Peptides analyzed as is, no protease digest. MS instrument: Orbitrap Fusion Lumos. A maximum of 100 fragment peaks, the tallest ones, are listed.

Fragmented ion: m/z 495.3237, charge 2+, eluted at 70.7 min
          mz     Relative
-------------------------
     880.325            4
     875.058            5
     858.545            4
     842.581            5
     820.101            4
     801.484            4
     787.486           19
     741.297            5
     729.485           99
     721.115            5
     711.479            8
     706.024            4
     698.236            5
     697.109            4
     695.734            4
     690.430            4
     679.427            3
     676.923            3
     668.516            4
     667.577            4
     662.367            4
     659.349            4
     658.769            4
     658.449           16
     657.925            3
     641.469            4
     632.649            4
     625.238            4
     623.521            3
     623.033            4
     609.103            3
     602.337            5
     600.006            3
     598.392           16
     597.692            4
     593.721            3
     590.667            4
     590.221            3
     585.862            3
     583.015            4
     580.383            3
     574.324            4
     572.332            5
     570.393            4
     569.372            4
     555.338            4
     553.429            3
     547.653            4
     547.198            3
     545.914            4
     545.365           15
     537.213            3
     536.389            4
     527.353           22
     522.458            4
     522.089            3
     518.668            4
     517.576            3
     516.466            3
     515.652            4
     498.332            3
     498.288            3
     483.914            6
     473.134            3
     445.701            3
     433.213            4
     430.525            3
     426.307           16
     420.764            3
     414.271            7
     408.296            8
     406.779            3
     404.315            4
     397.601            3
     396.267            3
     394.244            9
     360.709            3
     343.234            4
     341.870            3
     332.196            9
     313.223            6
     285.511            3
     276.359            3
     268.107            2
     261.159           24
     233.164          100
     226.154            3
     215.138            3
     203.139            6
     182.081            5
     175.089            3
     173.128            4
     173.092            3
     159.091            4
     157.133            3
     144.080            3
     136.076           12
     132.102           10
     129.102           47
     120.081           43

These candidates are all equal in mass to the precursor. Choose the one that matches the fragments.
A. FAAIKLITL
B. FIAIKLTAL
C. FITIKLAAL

B, sequence FIAIKLTAL. Matched b and y ions stand at 3 for A, 8 for B and 6 for C.

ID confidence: 0.98
Ions assigned: a2 at 233.164, y7 at 729.485, F immonium at 120.081, b2 at 261.159, y5-H2O at 527.353, internal IAIK at 426.307, y6 at 658.449, y5 at 545.365, y1 at 132.102, b3 at 332.196, y7-H2O at 711.479, internal KLTA at 414.271, internal AIK at 313.223, y2 at 203.139, b8 at 858.545, internal KLT at 343.234, internal TA at 173.092, internal LT at 215.138